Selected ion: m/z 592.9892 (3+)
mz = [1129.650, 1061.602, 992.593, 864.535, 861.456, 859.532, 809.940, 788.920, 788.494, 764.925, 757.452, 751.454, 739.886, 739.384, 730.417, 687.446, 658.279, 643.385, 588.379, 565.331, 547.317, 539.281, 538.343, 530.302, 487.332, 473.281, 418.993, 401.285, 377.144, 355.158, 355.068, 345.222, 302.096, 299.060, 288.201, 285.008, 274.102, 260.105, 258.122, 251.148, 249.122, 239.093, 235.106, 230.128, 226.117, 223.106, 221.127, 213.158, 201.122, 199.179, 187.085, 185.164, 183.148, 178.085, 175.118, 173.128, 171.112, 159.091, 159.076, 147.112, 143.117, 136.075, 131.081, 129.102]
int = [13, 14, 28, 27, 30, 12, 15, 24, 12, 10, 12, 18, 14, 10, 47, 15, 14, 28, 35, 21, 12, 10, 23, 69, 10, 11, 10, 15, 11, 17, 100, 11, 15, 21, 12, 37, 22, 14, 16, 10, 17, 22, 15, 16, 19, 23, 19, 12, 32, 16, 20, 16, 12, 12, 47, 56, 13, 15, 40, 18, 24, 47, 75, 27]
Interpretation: SADFNLHQLNVHLLR
Est. probability: 99%
PTMs: none
Theoretical neutral mass: 1775.9431 Da
Intensity explained: 25%
Cleavages seen: 10 of 14
Order taken from the database: S1-A2, F4-L6, N10-V11
Interpreted peaks: 131.081 -> a2; 159.076 -> b2; 175.118 -> y1; 274.102 -> b3; 288.201 -> y2; 377.144 -> int. DFN; 401.285 -> y3; 538.343 -> y4; 565.331 -> y9++; 751.454 -> y6; 809.940 -> y13++; 864.535 -> y7; 992.593 -> y8; 1129.650 -> y9
Likely interfering peptide: AWDEGVMQMSLGQVAR (3+, m/z 593.28): 258.122 -> b2; 345.222 -> y3; 473.281 -> y4; 530.302 -> y5; 643.385 -> y6; 658.279 -> b6; 730.417 -> y7; 861.456 -> y8

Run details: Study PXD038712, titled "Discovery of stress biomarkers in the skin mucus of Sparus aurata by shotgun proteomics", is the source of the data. The biological source of the sample is Sparus aurata. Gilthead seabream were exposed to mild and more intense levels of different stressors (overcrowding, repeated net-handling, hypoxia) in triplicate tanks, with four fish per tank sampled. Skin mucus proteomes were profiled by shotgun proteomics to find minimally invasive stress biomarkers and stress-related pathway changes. Conditions of this sample: material: skin mucus; treatment: hypoxia. Peptides were generated by digestion with trypsin. Run on Q Exactive.